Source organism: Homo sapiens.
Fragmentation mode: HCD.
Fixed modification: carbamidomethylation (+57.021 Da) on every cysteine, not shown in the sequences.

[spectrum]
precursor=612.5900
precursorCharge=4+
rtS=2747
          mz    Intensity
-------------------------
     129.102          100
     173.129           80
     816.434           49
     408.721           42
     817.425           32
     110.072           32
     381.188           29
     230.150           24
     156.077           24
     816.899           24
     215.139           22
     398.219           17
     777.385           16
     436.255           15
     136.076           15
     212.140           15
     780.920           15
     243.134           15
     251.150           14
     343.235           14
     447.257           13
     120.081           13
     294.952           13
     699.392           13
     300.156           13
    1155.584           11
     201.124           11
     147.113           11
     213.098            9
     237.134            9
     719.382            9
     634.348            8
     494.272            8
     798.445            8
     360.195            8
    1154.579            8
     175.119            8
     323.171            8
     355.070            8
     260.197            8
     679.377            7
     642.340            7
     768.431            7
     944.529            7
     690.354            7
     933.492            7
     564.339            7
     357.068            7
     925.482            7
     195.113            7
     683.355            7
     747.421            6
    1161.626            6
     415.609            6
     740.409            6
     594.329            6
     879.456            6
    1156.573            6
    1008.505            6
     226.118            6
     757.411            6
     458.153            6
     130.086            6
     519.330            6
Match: TKIEGLDIHFIHVKPPQLPAGH
How sure: 0.90
Mods: none
Calculated monoisotopic mass: 2446.3485 Da
Mass error: -7.2 ppm
Share of listed intensity explained: 38%
Cleavages seen: 10 of 21
Protein match: Epoxide hydrolase 1 (EPHX1, P07099)
Location: 118-139
Neutral mass: 2446.331 Da
Fragment annotation: 156.077 [y1] | 213.098 [y2] | 381.188 [y4] | 494.272 [y5] | 719.382 [y7] | 360.195 [y7++] | 816.434 [y8] | 408.721 [y8++] | 944.529 [y9] | 230.150 [b2] | 343.235 [b3] | 757.411 [b7] | 780.920 [y14-NH3++] | 212.140 [b2-H2O] | 226.118 [int(PAG)] | 300.156 [int(IEG)] | 323.171 [int(PPQ)] | 398.219 [int(IHF)] | 436.255 [int(PPQL)] | 110.072 [immonium H] | 120.081 [immonium F]